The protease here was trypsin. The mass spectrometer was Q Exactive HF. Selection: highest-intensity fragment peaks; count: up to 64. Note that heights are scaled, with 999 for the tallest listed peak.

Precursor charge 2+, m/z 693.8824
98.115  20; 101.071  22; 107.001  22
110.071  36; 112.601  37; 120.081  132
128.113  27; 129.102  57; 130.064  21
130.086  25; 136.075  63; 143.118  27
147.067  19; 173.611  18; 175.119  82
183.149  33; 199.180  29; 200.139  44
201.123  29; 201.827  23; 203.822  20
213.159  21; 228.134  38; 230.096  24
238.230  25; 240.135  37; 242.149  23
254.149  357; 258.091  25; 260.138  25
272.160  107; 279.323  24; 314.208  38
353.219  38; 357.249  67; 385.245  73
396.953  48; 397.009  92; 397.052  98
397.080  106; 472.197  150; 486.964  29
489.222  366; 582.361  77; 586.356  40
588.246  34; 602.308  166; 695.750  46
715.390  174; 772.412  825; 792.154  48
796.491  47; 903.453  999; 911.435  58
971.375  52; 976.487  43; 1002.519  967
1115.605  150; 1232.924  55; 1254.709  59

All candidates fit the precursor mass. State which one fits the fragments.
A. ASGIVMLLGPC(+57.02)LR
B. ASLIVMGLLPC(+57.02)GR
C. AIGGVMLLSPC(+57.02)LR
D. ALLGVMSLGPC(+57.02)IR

B - ASLIVMGLLPC(+57.02)GR. b and y ions that find a matching peak: 3 for A, 10 for B, 2 for C and 3 for D.

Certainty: 0.99
Annotation: 175.119 -> y1, 201.123 -> internal-SL, 213.159 -> internal-IV, 230.096 -> internal-PC(+57.02)-CO, 254.149 -> b3-H2O, 258.091 -> internal-PC(+57.02), 272.160 -> b3, 314.208 -> internal-SLI, 357.249 -> a4, 385.245 -> b4, 472.197 -> y4-NH3, 489.222 -> y4, 602.308 -> y5, 715.390 -> y6, 772.412 -> y7, 903.453 -> y8, 1002.519 -> y9, 1115.605 -> y10